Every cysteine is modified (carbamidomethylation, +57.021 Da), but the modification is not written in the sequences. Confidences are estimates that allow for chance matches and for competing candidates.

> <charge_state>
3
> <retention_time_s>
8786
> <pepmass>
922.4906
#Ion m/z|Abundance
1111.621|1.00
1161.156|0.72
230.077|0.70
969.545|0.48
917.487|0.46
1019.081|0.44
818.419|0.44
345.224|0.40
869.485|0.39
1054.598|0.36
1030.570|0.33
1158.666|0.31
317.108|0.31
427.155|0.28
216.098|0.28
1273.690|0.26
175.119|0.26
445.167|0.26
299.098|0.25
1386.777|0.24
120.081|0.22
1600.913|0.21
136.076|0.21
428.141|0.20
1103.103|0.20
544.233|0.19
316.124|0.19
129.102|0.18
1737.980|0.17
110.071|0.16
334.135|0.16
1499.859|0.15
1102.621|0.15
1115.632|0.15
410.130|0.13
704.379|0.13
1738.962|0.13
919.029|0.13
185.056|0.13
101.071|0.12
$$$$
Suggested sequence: DNSQVNAVTVHTLLDKLVNMLDAVR
Certainty: very strong, 99%
PTMs: none
Formula: C118H201N35O39S
Calculated monoisotopic mass: 2764.4542 Da
Precursor mass error: -1.5 ppm
Cleavages seen: 20 of 24
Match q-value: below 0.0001
Source protein: Caveolae-associated protein 2 (Cavin2, Q63918)
Residues: 49-73
Organism: Mus musculus
Precursor neutral mass: 2764.450 Da
Peaks accounted for:
101.071	immonium Q
110.071	immonium H
175.119	y1
216.098	internal-SQ
230.077	b2
299.098	b3-H2O
317.108	b3
345.224	y3
427.155	b4-H2O
428.141	b4-NH3
445.167	b4
544.233	b5
704.379	y6
818.419	y7
869.485	y15(2+)
917.487	y8
919.029	y16(2+)
969.545	y17(2+)
1019.081	y18(2+)
1030.570	y9
1054.598	y19(2+)
1102.621	y20-H2O(2+)
1103.103	y20-NH3(2+)
1111.621	y20(2+)
1158.666	y10
1161.156	y21(2+)
1273.690	y11
1386.777	y12
1499.859	y13
1600.913	y14
1737.980	y15

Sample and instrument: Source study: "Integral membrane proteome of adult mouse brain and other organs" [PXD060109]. Sample: Mus musculus. The proteins had been digested by trypsin.